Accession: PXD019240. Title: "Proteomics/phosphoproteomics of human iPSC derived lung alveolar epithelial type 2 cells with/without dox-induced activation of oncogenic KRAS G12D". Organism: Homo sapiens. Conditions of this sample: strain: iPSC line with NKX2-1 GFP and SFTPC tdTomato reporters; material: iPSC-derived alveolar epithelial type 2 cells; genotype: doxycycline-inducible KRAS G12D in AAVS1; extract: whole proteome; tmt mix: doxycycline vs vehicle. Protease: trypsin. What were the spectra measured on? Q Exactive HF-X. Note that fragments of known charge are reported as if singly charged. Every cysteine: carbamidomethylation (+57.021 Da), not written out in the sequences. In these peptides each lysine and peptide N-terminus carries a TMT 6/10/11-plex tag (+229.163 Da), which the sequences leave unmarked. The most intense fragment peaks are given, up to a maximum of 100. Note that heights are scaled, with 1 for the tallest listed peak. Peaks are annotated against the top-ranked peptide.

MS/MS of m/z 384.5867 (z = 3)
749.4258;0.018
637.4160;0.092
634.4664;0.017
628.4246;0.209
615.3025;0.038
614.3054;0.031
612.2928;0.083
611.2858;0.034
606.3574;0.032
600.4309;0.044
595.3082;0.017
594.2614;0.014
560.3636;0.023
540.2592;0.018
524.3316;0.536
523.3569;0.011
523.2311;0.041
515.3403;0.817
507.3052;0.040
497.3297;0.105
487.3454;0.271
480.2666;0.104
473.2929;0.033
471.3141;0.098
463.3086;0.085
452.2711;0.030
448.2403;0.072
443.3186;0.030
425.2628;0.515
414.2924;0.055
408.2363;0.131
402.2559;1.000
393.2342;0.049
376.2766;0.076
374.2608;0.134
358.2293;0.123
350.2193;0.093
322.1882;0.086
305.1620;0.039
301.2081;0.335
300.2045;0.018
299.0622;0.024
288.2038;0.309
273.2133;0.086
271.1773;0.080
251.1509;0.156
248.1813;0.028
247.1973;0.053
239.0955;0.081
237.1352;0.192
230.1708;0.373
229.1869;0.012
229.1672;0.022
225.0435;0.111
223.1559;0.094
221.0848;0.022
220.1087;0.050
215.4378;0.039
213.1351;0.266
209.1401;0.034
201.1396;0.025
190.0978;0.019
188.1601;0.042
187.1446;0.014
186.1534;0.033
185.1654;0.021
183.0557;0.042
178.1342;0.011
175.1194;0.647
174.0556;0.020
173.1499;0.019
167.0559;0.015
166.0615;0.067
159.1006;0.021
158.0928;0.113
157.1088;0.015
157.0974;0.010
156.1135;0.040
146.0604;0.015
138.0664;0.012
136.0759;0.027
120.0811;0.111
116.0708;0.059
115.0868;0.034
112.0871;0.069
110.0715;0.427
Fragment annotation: 175.1194 y1 +R, 288.2038 y2 +L, 425.2628 y3 +H, 213.1351 y3^2+, 524.3316 y4 +V, 637.4160 y5 +I, 301.2081 b1 +A, 402.2559 b2 +T, 515.3403 b3 +L, 628.4246 b4 +I, 157.1088 y1-H2O, 158.0928 y1-NH3, 271.1773 y2-NH3, 408.2363 y3-NH3, 507.3052 y4-NH3, 497.3297 b3-H2O, 273.2133 a1, 374.2608 a2, 487.3454 a3, 600.4309 a4, 209.1401 int(VH-CO), 223.1559 int(HL-CO), 237.1352 int(VH), 251.1509 int(HL), 350.2193 int(IVH), 110.0715 imm. H, 112.0871 imm. R-NH3, 230.1708 intact tag
Best candidate: ATLIVHLR
How sure: 0.99
Mods: only the fixed ones; Chemical formula: C50[13C]4H95N14[15N]O12; Calculated mass: 1150.7389 Da; Intensity explained: 75%